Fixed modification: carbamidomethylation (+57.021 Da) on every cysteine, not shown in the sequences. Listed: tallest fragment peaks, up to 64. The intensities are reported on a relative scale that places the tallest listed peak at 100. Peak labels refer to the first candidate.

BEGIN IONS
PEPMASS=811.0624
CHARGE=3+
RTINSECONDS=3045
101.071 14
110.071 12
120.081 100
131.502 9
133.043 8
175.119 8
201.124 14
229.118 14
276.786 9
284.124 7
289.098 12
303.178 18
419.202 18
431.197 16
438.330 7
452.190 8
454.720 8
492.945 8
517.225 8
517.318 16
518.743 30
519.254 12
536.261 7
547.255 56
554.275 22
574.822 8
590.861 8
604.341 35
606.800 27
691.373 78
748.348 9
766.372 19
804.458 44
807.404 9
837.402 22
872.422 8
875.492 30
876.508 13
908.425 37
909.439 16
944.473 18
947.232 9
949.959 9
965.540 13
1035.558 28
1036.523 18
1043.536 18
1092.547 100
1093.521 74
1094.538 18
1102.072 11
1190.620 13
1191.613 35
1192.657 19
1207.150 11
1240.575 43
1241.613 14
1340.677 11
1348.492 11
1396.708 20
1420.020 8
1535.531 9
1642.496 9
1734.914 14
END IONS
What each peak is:
y1 +R: 175.119
y2 +Q: 303.178
y4 +TI: 517.318
y5 +S: 604.341
y6 +S: 691.373
y7 +L: 804.458
y8 +A: 875.492
y10 +GC: 1092.547
y11 +V: 1191.613
b4: 554.275
b7 +PDA: 837.402
b7(2+): 419.202
b8 +A: 908.425
b8(2+): 454.720
b9(2+) +Q: 518.743
b10 +G: 1093.521
b10(2+): 547.255
b11 +F: 1240.575
b4-H2O: 536.261
b6-H2O: 748.348
internal LS: 201.124
internal PDA: 284.124
internal GCA: 289.098
immonium Q: 101.071
immonium H: 110.071
immonium F: 120.081
immonium C(cam): 133.043
Assignment: [+42.0106]-FLHNPDAAQGFVGCALSSTIQR (prob. 0.99)
Monoisotopic mass: 2430.1750 Da; Precursor error: -4.0 ppm; From protein: Methanethiol oxidase (SELENBP1, Q13228); Location: 255-276; Taxon: Homo sapiens

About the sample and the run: Species sampled: Homo sapiens. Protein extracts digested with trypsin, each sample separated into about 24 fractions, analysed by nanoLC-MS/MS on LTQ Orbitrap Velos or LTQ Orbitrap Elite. Protease for the digest: trypsin. Tandem mass spectra were obtained by HCD.